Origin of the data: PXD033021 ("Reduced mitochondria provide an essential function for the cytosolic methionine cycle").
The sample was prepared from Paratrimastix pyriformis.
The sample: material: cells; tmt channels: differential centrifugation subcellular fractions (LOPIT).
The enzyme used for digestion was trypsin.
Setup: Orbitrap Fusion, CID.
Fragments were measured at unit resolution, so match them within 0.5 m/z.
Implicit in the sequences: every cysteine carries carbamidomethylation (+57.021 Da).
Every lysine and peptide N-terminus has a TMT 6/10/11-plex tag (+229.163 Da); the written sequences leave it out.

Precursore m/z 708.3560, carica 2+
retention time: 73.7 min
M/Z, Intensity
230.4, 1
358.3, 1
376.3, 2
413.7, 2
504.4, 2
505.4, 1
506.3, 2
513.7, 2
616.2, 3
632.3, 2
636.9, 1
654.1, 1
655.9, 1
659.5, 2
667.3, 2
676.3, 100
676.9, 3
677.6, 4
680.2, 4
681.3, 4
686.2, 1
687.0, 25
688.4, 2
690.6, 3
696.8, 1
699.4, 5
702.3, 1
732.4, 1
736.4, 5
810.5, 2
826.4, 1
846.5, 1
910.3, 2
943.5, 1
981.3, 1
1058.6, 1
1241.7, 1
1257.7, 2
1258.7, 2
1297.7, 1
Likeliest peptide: STM[Oxidation]DTEAFLR
Reliability: 90%
PTMs: oxidation on M3
Mass error: +0.7 ppm
Bond coverage: 2 of 9
Protein match: Protein kinase domain-containing protein (PAPYR_12058, A0ABQ8U2J3)
Taxon: Paratrimastix pyriformis
Observed mass: 1414.697 Da
Marked peaks:
y4 506.3
b4 680.2
precursor-H2O++ 699.4
y6 736.4